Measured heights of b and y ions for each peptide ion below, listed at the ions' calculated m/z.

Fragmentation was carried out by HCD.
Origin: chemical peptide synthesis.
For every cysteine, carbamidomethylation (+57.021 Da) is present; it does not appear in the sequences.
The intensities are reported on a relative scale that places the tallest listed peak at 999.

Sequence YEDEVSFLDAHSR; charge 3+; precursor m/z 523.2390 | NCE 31
175.119 <294> = y1
293.113 <382> = b2
349.683 <148> = y6++
399.210 <268> = y3
423.217 <208> = y7++
466.733 <420> = y8++
470.247 <458> = y4
516.267 <344> = y9++
585.274 <927> = y5
638.302 <410> = y11++
698.358 <758> = y6
702.823 <284> = y12++
845.426 <478> = y7
932.458 <999> = y8
1031.527 <189> = y9

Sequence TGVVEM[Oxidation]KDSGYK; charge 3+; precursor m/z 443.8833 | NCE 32
147.113 <430> = y1
159.076 <699> = b2
258.145 <250> = b3
310.176 <142> = y2
349.179 <42> = y6++
357.213 <34> = b4
367.198 <89> = y3
422.697 <337> = y7++
454.230 <704> = y4
486.256 <18> = b5
487.218 <308> = y8++
536.753 <999> = y9++
569.257 <435> = y5
586.287 <253> = y10++
614.798 <546> = y11++
697.352 <389> = y6
844.387 <325> = y7
973.430 <406> = y8
1072.498 <156> = y9

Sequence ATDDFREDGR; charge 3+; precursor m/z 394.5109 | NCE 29
173.092 <93> = b2
175.119 <27> = y1
232.140 <473> = y2
288.119 <4> = b3
316.659 <22> = y5++
347.167 <40> = y3
390.193 <999> = y6++
403.146 <4> = b4
418.183 <1> = b7++
447.707 <330> = y7++
475.696 <5> = b8++
476.210 <56> = y4
505.220 <676> = y8++
555.744 <569> = y9++
706.315 <8> = b6

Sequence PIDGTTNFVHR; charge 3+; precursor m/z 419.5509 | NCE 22
156.593 <38> = y2++
175.119 <106> = y1
206.127 <65> = y3++
211.144 <196> = b2
279.661 <146> = y4++
312.178 <430> = y2
326.171 <70> = b3
336.682 <112> = y5++
383.193 <25> = b4
387.206 <89> = y6++
411.246 <519> = y3
437.730 <42> = y7++
466.241 <217> = y8++
484.240 <88> = b5
523.754 <999> = y9++
541.767 <26> = b10++
558.315 <285> = y4
580.296 <363> = y10++
585.288 <63> = b6
672.358 <111> = y5
699.331 <177> = b7
773.405 <37> = y6
846.399 <55> = b8
874.453 <5> = y7
931.474 <13> = y8
1046.501 <8> = y9

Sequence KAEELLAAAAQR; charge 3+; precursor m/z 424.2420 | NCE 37
175.119 <794> = y1
200.139 <88> = b2
303.178 <233> = y2
329.182 <107> = b3
374.215 <688> = y3
445.252 <999> = y4
458.225 <227> = b4
516.289 <924> = y5
571.309 <659> = b5
587.326 <862> = y6
684.393 <271> = b6
700.410 <65> = y7
755.430 <131> = b7
826.467 <22> = b8

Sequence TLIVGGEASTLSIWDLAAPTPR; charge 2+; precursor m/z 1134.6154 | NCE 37
175.119 <205> = y1
215.139 <999> = b2
272.172 <140> = y2
328.223 <381> = b3
470.272 <303> = y4
541.309 <242> = y5
612.346 <145> = y6
725.430 <651> = y7
1026.537 <290> = y9
1139.621 <173> = y10
1226.653 <386> = y11
1339.737 <178> = y12
1440.785 <182> = y13
1527.817 <297> = y14
1598.854 <224> = y15
1841.939 <251> = y18

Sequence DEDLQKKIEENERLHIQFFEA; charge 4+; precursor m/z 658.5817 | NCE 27
219.098 <95> = y2
245.077 <90> = b2
360.104 <50> = b3
366.166 <31> = y3
626.650 <177> = b15+++
645.336 <29> = y10++
664.345 <136> = b16+++
702.357 <28> = y11++
707.031 <999> = b17+++
756.054 <993> = b18+++
758.074 <29> = y18+++
796.417 <287> = y19+++
805.076 <260> = b19+++
839.431 <47> = y20+++
848.091 <366> = b20+++
939.471 <120> = b15++
996.013 <84> = b16++
1060.043 <52> = b17++
1133.577 <49> = b18++

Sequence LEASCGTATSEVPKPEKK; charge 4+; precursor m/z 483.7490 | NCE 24
147.113 <152> = y1
243.134 <508> = b2
275.208 <81> = y2
314.171 <75> = b3
381.552 <109> = y10+++
405.231 <65> = y11+++
413.263 <87> = y7++
501.303 <86> = y4
521.301 <337> = y9++
540.275 <50> = y15+++
571.824 <999> = y10++
607.343 <955> = y11++
657.867 <191> = y12++
686.378 <165> = y13++
726.451 <157> = y6

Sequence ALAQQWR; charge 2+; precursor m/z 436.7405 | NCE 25
175.119 <45> = y1
185.128 <366> = b2
256.166 <51> = b3
309.161 <39> = y4++
344.680 <116> = y5++
361.198 <85> = y2
384.224 <11> = b4
401.222 <70> = y6++
489.257 <205> = y3
512.283 <8> = b5
617.315 <271> = y4
688.353 <999> = y5
801.437 <21> = y6

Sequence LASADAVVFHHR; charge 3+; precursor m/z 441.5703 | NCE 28
175.119 <214> = y1
185.128 <408> = b2
225.122 <36> = y3++
272.160 <26> = b3
298.656 <27> = y4++
312.178 <190> = y2
348.190 <81> = y5++
397.725 <93> = y6++
433.243 <231> = y7++
449.237 <198> = y3
490.757 <277> = y8++
506.267 <47> = b10++
526.275 <163> = y9++
569.791 <999> = y10++
574.796 <57> = b11++
596.305 <680> = y4
605.310 <656> = y11++
695.374 <531> = y5
794.442 <159> = y6
865.479 <73> = y7
980.506 <86> = y8

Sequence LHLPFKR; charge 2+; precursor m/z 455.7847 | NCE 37
175.119 <308> = y1
251.150 <999> = b2
274.171 <17> = y4++
303.214 <26> = y2
364.234 <189> = b3
399.243 <38> = y6++
450.282 <26> = y3
547.335 <913> = y4
660.419 <506> = y5
797.478 <28> = y6

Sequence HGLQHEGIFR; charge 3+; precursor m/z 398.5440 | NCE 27
175.119 <168> = y1
195.088 <147> = b2
218.139 <5> = y3++
218.619 <8> = b4++
287.148 <507> = b5++
308.172 <146> = b3
322.187 <140> = y2
351.670 <304> = b6++
379.701 <253> = y6++
435.271 <57> = y3
436.230 <703> = b4
436.722 <35> = b8++
443.730 <22> = y7++
492.293 <999> = y4
500.272 <34> = y8++
510.257 <9> = b9++
528.783 <277> = y9++
573.289 <138> = b5
621.336 <604> = y5
702.332 <3> = b6
758.394 <117> = y6
872.437 <4> = b8
886.453 <22> = y7

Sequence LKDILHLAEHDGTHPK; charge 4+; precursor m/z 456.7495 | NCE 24
147.113 <83> = y1
242.186 <90> = b2
244.166 <389> = y2
360.724 <162> = b6++
390.893 <112> = b10+++
396.193 <57> = y7++
414.539 <84> = y11+++
429.235 <222> = b11+++
482.272 <50> = y4
489.928 <59> = y13+++
496.233 <111> = y9++
517.306 <76> = b9++
527.611 <172> = b14+++
528.271 <999> = y14+++
539.294 <181> = y5
552.775 <305> = y10++
570.969 <739> = y15+++
621.305 <143> = y11++
654.321 <171> = y6
677.847 <60> = y12++

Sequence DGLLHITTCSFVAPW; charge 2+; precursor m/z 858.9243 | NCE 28
205.097 <55> = y1
286.140 <4> = b3
302.150 <999> = y2
373.187 <146> = y3
399.224 <1> = b4
426.235 <1> = b8++
472.255 <2> = y4
506.250 <4> = b9++
536.283 <33> = b5
549.766 <10> = b10++
619.324 <1> = y5
623.300 <12> = b11++
649.367 <66> = b6
672.834 <9> = b12++
708.353 <3> = b13++
750.414 <23> = b7
756.879 <3> = b14++
851.462 <14> = b8
1011.493 <18> = b9
1098.525 <26> = b10
1245.593 <47> = b11
1344.662 <114> = b12
1415.699 <238> = b13